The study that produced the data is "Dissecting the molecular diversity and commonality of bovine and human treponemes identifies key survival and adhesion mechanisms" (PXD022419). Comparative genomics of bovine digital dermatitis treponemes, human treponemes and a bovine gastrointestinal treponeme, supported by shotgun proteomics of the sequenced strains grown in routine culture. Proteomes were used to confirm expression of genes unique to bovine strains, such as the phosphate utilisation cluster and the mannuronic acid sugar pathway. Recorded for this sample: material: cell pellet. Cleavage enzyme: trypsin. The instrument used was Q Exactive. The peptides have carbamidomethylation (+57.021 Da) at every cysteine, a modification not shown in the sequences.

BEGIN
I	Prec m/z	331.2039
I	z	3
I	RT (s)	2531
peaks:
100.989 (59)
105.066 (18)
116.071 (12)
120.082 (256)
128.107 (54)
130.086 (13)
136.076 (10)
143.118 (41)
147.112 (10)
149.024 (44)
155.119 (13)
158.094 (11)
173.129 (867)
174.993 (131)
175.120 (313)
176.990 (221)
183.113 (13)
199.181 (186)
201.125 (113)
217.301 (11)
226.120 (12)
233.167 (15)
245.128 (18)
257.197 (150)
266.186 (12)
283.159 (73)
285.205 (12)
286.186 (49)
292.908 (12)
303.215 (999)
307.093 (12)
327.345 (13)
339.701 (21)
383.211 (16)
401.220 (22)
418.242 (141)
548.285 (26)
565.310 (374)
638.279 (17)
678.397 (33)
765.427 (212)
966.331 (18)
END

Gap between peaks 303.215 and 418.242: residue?
With a residue mass of 115.027, aspartate (D) matches the gap of 115.027.

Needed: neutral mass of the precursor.
990.590 Da, found by subtracting 1.00728 from the m/z and multiplying the difference by 3.

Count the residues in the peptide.
Residues: 8.

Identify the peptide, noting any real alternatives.
LISIFDKR
Match confidence: 99%

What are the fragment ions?
y1 +R at 175.120, y2 +K at 303.215, y3 +D at 418.242, y4 +F at 565.310, y4 2+ at 283.159, y5 +I at 678.397, y5 2+ at 339.701, y6 +S at 765.427, y1-NH3 at 158.094, y2-H2O at 285.205, y2-NH3 at 286.186, y3-NH3 at 401.220, y4-NH3 at 548.285, a2 at 199.181, int. IS-CO at 173.129, int. IS-H2O at 183.113, int. IS at 201.125, F immonium at 120.082